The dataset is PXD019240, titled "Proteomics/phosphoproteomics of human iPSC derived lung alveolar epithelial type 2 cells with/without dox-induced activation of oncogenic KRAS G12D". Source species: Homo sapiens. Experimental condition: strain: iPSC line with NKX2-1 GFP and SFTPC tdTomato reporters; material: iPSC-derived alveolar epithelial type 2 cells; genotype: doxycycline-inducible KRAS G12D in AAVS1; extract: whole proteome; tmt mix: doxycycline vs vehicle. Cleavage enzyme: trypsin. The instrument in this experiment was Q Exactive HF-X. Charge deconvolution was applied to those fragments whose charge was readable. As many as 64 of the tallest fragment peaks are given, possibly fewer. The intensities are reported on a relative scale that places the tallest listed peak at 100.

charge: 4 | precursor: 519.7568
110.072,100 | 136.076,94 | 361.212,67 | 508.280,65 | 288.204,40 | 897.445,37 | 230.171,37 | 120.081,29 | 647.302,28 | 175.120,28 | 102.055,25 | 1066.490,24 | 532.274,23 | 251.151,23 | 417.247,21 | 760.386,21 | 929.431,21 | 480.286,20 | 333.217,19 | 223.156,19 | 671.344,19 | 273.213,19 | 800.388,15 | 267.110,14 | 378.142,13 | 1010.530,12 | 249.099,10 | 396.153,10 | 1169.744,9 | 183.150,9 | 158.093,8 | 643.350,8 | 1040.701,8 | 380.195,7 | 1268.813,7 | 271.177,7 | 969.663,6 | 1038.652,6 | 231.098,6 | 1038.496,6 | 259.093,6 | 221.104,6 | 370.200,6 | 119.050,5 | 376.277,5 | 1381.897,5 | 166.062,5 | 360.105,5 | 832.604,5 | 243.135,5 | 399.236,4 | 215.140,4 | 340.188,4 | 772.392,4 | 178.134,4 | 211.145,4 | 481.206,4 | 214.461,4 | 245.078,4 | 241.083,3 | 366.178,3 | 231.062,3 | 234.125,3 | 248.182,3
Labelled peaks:
ion	m/z
y1	175.120
y2	288.204
y3	417.247
y4	532.274
y5	647.302
y6	760.386
y7	897.445
y8	1010.530
b1	361.212
b2	508.280
b3	671.344
b4	800.388
b5	929.431
b6	1066.490
y1-NH3	158.093
y2-NH3	271.177
y3-H2O	399.236
a1	333.217
a2	480.286
a3	643.350
a4	772.392
a6	1038.496
internal-EI-CO	215.140
internal-HL-CO	223.156
internal-DD	231.062
internal-EE-CO	231.098
internal-EE-H2O	241.083
internal-EI	243.135
internal-DE	245.078
internal-EH-H2O	249.099
internal-HL	251.151
internal-EE	259.093
internal-EH	267.110
internal-DDE	360.105
internal-HLD	366.178
internal-EEH-H2O	378.142
internal-EHL	380.195
internal-EEH	396.153
internal-HLDD	481.206
imm(E)	102.055
imm(H)	110.072
imm(F)	120.081
imm(Y)	136.076
tag ion	230.171
ID: [TMT6plex]-MFYEEHLHLDDEIR - near certain, 99%
Precursor mass error: -0.2 ppm
Explained intensity: 88%
Backbone bonds with an ion: 13 of 13
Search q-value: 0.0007
Observed mass: 2074.998 Da
Residues whose order the peaks leave open: none